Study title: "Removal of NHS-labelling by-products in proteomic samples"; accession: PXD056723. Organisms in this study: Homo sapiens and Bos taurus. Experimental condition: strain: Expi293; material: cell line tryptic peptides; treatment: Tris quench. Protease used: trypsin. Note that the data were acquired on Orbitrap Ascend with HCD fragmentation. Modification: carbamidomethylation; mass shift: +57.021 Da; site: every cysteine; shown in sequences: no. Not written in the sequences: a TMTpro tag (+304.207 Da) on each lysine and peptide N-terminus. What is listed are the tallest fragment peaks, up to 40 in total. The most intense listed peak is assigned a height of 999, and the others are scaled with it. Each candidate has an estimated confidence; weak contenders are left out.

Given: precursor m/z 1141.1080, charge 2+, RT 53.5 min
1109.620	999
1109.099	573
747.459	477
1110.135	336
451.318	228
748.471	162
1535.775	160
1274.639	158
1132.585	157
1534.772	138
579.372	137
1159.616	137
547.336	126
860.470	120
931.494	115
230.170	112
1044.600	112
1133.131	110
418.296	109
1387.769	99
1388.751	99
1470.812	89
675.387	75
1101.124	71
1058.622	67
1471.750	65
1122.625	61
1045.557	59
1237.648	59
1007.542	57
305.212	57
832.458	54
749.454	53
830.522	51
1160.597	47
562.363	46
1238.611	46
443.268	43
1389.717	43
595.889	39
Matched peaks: 451.318 = y1; 579.372 = y2; 747.459 = y4; 1122.625 = y7; 1237.648 = y8; 418.296 = b1; 547.336 = b2; 675.387 = b3; 860.470 = b5; 931.494 = b6; 1044.600 = b7; 1159.616 = b8; 1274.639 = b9; 1534.772 = b11; 1132.585 = prec-NH3++; 305.212 = tag ion; 1535.775 = b11 isotope
Interpretation: LEQGQAIDDLM[Oxidation]PAQK - 0.99
Chemical formula: C86[13C]14H167N21[15N]4O32S; Monoisotopic mass: 2280.2281 Da; Bonds covered: 11 of 14; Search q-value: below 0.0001; Precursor neutral mass: 2280.201 Da; Residues whose order the peaks leave open: G4-Q5, L10-M11, P12-A13